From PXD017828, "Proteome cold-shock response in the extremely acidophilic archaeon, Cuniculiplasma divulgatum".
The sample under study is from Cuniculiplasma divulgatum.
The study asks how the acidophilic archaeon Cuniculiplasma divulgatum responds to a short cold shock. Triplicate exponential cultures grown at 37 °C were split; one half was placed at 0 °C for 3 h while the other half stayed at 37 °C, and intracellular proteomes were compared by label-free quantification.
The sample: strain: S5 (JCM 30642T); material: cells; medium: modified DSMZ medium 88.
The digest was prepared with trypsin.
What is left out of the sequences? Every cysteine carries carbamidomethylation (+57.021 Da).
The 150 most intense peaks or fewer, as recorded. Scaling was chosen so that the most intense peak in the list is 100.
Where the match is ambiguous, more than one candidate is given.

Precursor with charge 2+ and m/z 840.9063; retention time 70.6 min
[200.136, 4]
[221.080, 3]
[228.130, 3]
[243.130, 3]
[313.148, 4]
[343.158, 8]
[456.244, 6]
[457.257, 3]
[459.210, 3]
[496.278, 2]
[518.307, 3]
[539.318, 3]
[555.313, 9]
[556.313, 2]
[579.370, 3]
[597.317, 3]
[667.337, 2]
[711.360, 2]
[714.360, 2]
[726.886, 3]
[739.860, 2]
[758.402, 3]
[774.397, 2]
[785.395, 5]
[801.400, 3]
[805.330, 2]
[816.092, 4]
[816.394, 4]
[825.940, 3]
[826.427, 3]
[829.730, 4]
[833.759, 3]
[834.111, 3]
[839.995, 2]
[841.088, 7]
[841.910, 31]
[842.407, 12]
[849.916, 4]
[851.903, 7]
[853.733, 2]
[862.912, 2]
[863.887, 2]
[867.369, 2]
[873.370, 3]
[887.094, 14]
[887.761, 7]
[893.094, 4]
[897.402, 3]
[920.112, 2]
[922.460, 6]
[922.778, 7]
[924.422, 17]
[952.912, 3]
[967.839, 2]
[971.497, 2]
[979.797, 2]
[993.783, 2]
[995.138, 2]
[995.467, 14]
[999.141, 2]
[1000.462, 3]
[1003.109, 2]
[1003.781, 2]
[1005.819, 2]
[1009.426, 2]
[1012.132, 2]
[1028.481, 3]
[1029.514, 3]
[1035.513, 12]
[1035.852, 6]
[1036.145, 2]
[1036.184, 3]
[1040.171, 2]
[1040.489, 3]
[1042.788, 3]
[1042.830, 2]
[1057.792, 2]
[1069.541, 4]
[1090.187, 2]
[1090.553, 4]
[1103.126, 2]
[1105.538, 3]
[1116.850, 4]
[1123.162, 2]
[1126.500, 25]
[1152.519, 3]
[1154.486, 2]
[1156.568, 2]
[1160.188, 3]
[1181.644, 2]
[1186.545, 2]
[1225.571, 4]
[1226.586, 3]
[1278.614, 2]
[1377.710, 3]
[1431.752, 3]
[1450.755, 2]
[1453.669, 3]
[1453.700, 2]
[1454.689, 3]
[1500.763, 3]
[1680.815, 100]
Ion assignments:
| m/z | ion |
|---|---|
| 597.317 | y5+ |
| 924.422 | y8+ |
| 995.467 | y9+ |
| 1126.500 | y10+ |
| 1225.571 | y11+ |
| 1453.669 | y13+ |
| 228.130 | b2+ |
| 343.158 | b3+ |
| 456.244 | b4+ |
| 555.313 | b5+ |
| 200.136 | a2+ |
| 1680.815 | p+ |
| 556.313 | b5+ isotope |
Best hit: NIDLVMAPDDGAFFR
Assignment confidence: firm
Modified residues: none; Chemical formula: C75H113N19O23S; Calculated monoisotopic mass: 1679.7977 Da; Error: +0.2 ppm; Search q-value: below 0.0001